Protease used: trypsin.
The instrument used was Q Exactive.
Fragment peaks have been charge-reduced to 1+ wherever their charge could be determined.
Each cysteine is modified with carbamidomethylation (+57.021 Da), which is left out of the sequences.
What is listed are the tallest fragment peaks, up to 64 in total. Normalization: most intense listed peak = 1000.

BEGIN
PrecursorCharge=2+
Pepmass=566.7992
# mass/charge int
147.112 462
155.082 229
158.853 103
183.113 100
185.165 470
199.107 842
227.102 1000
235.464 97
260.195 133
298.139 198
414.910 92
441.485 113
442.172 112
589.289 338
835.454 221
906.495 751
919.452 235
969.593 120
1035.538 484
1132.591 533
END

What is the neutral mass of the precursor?
Multiplying (m/z − 1.00728) by 2 gives a neutral mass of 1131.584 Da.

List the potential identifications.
{"PEATMTELLK": "99%"}

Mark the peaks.
147.112 y1, 199.107 a2, 227.102 b2, 260.195 y2, 298.139 b3, 835.454 y7, 906.495 y8, 1035.538 y9, 1132.591 p

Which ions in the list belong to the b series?
b2 and b3.

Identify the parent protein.
TOG domain-containing protein (gcn-1, B3CJ34), residues 2346 to 2355.

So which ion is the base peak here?
m/z 227.102 represents b2, namely the first 2 residues (PE), charge 1+.